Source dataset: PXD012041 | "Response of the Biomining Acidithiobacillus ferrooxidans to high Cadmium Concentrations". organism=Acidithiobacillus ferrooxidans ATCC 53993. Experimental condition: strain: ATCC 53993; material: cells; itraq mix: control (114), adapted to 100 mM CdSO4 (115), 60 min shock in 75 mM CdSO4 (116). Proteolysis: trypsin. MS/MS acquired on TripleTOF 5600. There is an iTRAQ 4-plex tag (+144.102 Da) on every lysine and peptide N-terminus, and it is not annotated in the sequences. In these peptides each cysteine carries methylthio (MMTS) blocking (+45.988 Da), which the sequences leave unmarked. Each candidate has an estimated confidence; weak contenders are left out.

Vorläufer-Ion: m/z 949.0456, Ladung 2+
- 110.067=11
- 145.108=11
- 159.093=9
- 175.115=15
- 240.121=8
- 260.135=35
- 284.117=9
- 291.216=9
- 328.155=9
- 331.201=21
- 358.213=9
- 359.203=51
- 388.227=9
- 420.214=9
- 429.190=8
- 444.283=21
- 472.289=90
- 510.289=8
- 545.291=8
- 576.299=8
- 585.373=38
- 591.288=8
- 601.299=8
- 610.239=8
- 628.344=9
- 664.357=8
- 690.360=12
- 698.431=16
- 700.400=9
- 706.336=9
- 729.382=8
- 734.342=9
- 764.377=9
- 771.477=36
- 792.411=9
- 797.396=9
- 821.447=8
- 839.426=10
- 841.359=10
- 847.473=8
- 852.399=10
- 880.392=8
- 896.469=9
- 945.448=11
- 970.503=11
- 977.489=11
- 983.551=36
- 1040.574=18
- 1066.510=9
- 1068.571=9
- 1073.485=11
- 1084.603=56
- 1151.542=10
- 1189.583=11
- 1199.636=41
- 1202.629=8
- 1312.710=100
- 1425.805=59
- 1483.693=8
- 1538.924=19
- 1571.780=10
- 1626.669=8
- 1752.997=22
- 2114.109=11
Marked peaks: y7 at 771.477, y9 +PD at 983.551, y10 +T at 1084.603, y11 +D at 1199.636, y12 +I at 1312.710, y13 +I at 1425.805, b1 +D at 260.135, b2 +V at 359.203, b3 +L at 472.289, b4 +I at 585.373, int(PDALL) at 510.289, tag ion at 145.108
Peptide: DVLIIDTPDALLIADR
ID confidence: 99%
Chemical formula: C82[13C]3H145N20[15N]O27; Calculated monoisotopic mass: 1896.0690 Da; Share of listed intensity explained: 51%; Backbone bonds with an ion: 8 of 15; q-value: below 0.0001; Source protein: mannose-1-phosphate guanylyltransferase (DN052_11070, A0A2W1K2H7); Residues whose order the peaks leave open: P8-D9, A10-R16